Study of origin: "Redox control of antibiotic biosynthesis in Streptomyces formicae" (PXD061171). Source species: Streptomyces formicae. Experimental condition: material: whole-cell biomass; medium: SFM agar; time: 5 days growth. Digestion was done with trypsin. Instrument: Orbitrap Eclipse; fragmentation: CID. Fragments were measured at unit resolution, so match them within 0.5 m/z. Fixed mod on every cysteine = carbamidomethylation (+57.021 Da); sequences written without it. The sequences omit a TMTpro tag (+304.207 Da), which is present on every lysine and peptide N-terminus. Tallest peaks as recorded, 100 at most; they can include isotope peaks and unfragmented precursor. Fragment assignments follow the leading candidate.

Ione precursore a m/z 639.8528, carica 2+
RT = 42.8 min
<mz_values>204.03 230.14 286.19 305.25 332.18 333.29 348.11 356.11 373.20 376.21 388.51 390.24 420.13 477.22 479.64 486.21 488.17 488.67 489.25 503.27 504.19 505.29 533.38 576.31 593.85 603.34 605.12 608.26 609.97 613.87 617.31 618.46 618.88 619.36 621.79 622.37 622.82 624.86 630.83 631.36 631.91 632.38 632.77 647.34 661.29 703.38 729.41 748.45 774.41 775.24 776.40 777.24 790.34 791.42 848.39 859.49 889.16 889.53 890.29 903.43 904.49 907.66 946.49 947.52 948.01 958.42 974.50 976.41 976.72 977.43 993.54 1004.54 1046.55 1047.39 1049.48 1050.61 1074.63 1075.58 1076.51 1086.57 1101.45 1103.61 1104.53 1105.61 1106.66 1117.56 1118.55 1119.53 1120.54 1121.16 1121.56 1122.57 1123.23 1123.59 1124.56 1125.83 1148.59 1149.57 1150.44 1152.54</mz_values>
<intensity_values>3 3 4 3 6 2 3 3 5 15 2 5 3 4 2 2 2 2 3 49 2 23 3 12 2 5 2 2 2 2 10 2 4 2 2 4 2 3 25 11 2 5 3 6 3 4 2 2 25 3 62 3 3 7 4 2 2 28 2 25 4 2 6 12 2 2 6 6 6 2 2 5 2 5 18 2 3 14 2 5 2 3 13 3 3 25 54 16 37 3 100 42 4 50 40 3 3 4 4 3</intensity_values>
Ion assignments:
- y3, 390.24
- y4, 503.27
- y6, 703.38
- y7, 774.41
- y8, 903.43
- b1, 376.21
- b2, 505.29
- b3, 576.31
- b4, 647.34
- b5, 776.40
- b6, 889.53
- b7, 976.41
- b8, 1104.53
- y2-NH3, 286.19
- y3-NH3, 373.20
- y4-NH3, 486.21
- b8-H2O, 1086.57
- a2, 477.22
- a5, 748.45
- precursor-H2O++, 630.83
- y4 isotope, 504.19
- y7 isotope, 775.24
- b5 isotope, 777.24
- y8 isotope, 904.49
- b8 isotope, 1105.61
What it could be:
  AEAAELSQR (high)
Explained intensity: 35%; Bond coverage: 8 of 8; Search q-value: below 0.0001; Organism: Streptomyces formicae; Order taken from the database: none